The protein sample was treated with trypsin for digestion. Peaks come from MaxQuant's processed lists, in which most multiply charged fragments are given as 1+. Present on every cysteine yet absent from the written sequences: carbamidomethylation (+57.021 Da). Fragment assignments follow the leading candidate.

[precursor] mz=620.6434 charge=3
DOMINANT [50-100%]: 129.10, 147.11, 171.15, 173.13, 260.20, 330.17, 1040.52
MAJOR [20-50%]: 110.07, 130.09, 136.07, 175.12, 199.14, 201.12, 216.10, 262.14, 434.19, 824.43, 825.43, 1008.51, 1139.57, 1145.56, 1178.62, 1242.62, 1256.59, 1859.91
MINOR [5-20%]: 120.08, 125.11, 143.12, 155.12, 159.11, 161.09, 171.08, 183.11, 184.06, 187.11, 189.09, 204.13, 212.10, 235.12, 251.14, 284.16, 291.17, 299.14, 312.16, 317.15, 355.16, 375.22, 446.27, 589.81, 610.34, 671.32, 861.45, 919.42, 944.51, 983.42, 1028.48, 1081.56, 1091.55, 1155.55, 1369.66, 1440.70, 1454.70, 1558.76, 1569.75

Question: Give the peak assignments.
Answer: [(147.11, "y1 +K"), (260.20, "y2 +L"), (375.22, "y3 +D"), (1008.51, "y9"), (1145.56, "y10 +H"), (1242.62, "y11 +P"), (1558.76, "y14 +SQT"), (201.12, "b2 +LS"), (129.10, "y1-18"), (130.09, "y1-17"), (944.51, "y9-64"), (1178.62, "y11-64"), (1454.70, "y13-17"), (183.11, "b2-18"), (284.16, "b3-18"), (173.13, "a2"), (1859.91, "precursor"), (299.14, "internal TSQ-18"), (317.15, "internal TSQ"), (110.07, "imm H")]

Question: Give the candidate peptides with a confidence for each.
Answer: LSTSQTPHGQTSM(ox)LDLK
How sure: 0.99

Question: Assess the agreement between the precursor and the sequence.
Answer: Referenced to the computed m/z of 620.6438, the error is -0.6 ppm.

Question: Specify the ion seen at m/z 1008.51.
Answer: Identity of m/z 1008.51: y9 - the last 9 residues (GQTSMLDLK), charge 1+.

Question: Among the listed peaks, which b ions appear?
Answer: b2.

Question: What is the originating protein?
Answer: carnitine O-palmitoyltransferase (LOC118261919, A0A9R0CTI1, Spodoptera frugiperda), residues 682 to 698; number of other genes with the same peptide: 2.